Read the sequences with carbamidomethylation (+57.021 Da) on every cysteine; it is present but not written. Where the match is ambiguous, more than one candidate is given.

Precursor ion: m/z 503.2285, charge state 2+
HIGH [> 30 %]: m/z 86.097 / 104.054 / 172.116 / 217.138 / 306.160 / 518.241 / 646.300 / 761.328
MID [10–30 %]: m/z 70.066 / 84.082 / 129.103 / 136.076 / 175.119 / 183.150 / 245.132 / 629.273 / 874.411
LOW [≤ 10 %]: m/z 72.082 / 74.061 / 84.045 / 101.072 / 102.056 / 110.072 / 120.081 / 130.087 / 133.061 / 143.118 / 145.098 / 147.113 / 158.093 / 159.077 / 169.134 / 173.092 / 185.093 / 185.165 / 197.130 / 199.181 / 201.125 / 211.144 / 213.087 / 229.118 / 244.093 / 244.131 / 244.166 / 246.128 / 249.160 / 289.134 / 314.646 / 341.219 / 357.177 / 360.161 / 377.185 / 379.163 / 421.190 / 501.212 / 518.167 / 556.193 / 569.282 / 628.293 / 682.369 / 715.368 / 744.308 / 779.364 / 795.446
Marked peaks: 217.138 = a2 | 306.160 = y2 | 104.054 = M immonium | 86.097 = L/I immonium | 761.328 = y6 | 518.241 = y4 | 646.300 = y5 | 70.066 = P immonium | 245.132 = b2 | 175.119 = y1 | 629.273 = y5-NH3 | 874.411 = y7 | 84.045 = Q-NH3 immonium | 360.161 = b3 | 501.212 = y4-NH3 | 101.072 = Q immonium | 244.093 = internal-DQ | 628.293 = y5-H2O | 289.134 = y2-NH3 | 314.646 = y5-H2O^2+ | 421.190 = y3 | 158.093 = y1-NH3 | 357.177 = internal-LDQ | 201.125 = internal-LD-CO | 229.118 = internal-LD | 213.087 = internal-PD | 185.093 = internal-PD-CO
Possible identities:
* MLDQPDMR (confidence 0.99)
Chemical formula: C40H68N12O14S2; Calculated monoisotopic mass: 1004.4419 Da; Precursor error: +0.5 ppm; Backbone bonds with an ion: 7 of 7; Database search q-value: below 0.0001; Protein match: RNA helicase (FGRAMPH1_01T10513, A0A098DDK7); Residues: 330-337; Taxon: Gibberella zeae; Observed mass: 1004.442 Da; Residues whose order the peaks leave open: none

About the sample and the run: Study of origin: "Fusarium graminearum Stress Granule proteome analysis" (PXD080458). Sample source (organism): Fusarium graminearum. Recorded for this sample: extract: stress granule-enriched fraction. Enzyme: trypsin. For these measurements the instrument was Q Exactive.